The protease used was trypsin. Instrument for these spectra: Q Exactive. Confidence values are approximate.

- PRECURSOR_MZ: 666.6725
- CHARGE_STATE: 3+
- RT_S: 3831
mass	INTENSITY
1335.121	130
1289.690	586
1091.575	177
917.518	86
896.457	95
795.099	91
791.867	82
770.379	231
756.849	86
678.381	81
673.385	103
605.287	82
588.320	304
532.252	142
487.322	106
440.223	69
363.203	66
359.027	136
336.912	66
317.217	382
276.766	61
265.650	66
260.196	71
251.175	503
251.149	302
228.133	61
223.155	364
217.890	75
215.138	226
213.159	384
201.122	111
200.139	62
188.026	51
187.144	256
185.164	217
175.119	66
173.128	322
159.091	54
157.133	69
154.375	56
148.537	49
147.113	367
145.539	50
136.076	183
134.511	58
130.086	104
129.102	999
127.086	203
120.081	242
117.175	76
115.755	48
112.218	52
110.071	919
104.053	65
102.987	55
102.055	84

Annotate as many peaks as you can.
- y(1)-H2O, 129.102
- imm(H), 110.071
- y(2), 317.217
- y(1), 147.113
- a(2), 223.155
- b(2), 251.149
- b(6), 770.379
- imm(Y), 136.076
- y(10), 1091.575
- b(9)-H2O²⁺, 532.252
- y(4), 487.322
- y(1)-NH3, 130.086
- y(6), 673.385
- y(8), 917.518
- imm(E), 102.055
- b(14)²⁺, 791.867
- imm(M), 104.053

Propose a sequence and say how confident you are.
HLNLEYHSSMIADAVK[Acetyl]K
Match confidence: 99%
Runners-up: none found

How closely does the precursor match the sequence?
m/z calculated: 666.6753. Resulting error: -4.2 ppm.

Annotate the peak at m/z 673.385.
m/z 673.385 corresponds to y(6), i.e. the last 6 residues (ADAVKK), charge 1+.

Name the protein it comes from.
Isocitrate dehydrogenase [NAD] subunit, mitochondrial (Idh3b, Q91VA7), residues 334 to 350.

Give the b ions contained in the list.
b2, b6 and b14.